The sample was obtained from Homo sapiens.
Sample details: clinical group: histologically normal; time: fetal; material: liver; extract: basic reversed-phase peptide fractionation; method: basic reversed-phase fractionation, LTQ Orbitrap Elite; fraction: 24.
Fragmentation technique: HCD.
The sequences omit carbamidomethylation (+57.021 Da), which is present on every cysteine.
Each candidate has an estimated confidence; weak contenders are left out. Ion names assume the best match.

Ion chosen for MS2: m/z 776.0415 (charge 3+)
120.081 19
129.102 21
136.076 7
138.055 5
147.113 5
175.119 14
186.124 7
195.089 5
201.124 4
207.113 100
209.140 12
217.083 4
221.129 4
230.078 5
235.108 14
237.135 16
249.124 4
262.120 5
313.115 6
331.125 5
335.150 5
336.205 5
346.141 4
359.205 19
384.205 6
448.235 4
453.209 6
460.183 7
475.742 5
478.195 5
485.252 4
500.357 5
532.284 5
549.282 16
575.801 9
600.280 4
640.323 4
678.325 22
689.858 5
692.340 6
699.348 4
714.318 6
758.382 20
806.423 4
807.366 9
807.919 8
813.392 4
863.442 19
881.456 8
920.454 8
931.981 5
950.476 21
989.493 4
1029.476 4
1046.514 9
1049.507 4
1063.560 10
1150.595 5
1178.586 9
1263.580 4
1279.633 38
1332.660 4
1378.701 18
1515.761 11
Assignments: 175.119 is y1+ +R | 335.150 is y2+ +C | 448.235 is y3+ +I | 549.282 is y4+ +T | 678.325 is y5+ +E | 806.423 is y6+ +K | 863.442 is y7+ +G | 950.476 is y8+ +S | 475.742 is y8++ | 1063.560 is y9+ +L | 532.284 is y9++ | 1178.586 is y10+ +D | 1279.633 is y11+ +T | 640.323 is y11++ | 1378.701 is y12+ +V | 689.858 is y12++ | 1515.761 is y13+ +H | 758.382 is y13++ | 807.919 is y14++ +V | 881.456 is y15++ +F | 931.981 is y16++ +T | 989.493 is y17++ +D | 1046.514 is y18++ +N | 235.108 is b2+ +SF | 1263.580 is b11+ | 1029.476 is b9-H2O+ | 207.113 is a2+ | 186.124 is GK internal | 201.124 is VT internal | 209.140 is VH-CO internal | 217.083 is DT internal | 221.129 is TF-CO internal | 230.078 is ND internal | 237.135 is VH internal | 249.124 is TF internal | 262.120 is FN internal | 313.115 is NDT-H2O internal | 331.125 is NDT internal | 336.205 is VHV internal | 384.205 is FVH internal | 453.209 is HVTD internal | 478.195 is FNDT internal | 485.252 is TFVH internal | 120.081 is immonium F
Peptide: SFNDTFVHVTDLSGKETICR - almost certain, 99%
Error: -1.4 ppm
Protein: Small ribosomal subunit protein uS11 (RPS14, P62263)
Position in protein: 36-55
Neutral mass: 2325.103 Da
Order not fixed by the main ion series: S1-F2